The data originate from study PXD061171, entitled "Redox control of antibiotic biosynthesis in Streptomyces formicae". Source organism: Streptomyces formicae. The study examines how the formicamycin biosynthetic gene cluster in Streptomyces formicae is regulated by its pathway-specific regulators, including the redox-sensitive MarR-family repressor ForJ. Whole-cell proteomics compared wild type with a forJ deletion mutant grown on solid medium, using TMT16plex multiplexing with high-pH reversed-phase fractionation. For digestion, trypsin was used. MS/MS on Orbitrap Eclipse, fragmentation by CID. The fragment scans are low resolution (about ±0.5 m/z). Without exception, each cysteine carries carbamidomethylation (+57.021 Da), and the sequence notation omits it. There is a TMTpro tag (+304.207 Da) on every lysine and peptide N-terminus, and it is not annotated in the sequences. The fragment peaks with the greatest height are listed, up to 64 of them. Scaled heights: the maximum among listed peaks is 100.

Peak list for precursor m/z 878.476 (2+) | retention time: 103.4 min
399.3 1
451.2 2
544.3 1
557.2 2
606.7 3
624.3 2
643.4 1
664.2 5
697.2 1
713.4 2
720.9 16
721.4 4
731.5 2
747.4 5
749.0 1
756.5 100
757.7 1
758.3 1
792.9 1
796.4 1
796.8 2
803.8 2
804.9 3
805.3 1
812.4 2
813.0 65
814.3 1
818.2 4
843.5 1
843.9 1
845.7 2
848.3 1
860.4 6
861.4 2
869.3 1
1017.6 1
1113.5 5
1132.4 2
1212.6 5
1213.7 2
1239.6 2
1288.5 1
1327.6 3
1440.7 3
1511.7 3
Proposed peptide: YGVDGPGYVDLALL
Estimated confidence: 90%
Could also be: -
Monoisotopic mass: 1754.9415 Da
Explained intensity: 16%
Backbone bonds with an ion: 6 of 13
Protein match: 5'-3' exonuclease (KY5_1422, A0A291Q3U6)
Protein positions: 176-189
Protein's organism: Streptomyces formicae
Neutral mass: 1754.937 Da
Peptide ends: one end was not made by the enzyme
Order not shown by the fragments: Y1-V3, D4-Y8
Assigned peaks:
| m/z | ion |
|---|---|
| 720.9 | b11²⁺ |
| 1212.6 | b9 |
| 1113.5 | b8 |
| 721.4 | b4-H2O |
| 1511.7 | b12 |
| 1440.7 | b11 |
| 1327.6 | b10 |
| 1132.4 | y11 |
| 643.4 | y6 |
| 544.3 | y5 |